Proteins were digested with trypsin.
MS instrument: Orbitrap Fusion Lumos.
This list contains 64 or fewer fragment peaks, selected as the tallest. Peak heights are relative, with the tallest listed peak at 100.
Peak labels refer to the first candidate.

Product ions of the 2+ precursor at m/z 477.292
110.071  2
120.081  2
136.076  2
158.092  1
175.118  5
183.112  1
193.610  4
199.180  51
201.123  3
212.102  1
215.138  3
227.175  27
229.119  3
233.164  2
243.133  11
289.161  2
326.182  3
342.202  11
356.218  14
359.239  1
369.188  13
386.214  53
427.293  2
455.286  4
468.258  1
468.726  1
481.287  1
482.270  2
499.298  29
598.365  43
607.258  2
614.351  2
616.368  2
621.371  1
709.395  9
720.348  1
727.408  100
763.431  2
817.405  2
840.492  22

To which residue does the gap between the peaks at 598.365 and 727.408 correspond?
The difference is 129.043, which corresponds to glutamate (E), residue mass 129.043.

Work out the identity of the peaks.
175.12 -> y1+ +R; 386.21 -> y3+ +NP; 499.30 -> y4+ +L; 598.37 -> y5+ +V; 727.41 -> y6+ +E; 840.49 -> y7+ +L; 227.18 -> b2+ +LL; 356.22 -> b3+ +E; 455.29 -> b4+ +V; 158.09 -> y1-NH3+; 369.19 -> y3-NH3+; 481.29 -> y4-H2O+; 482.27 -> y4-NH3+; 709.40 -> y6-H2O+; 199.18 -> a2+; 427.29 -> a4+; 201.12 -> internal EV-CO; 212.10 -> internal NP; 215.14 -> internal LE-CO; 229.12 -> internal EV; 243.13 -> internal LE; 342.20 -> internal LEV

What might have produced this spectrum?
LLEVLNPR
Confidence: 85%
Other possibilities: LLEVLPNR (10%)
Two adjacent residues could be the other way round.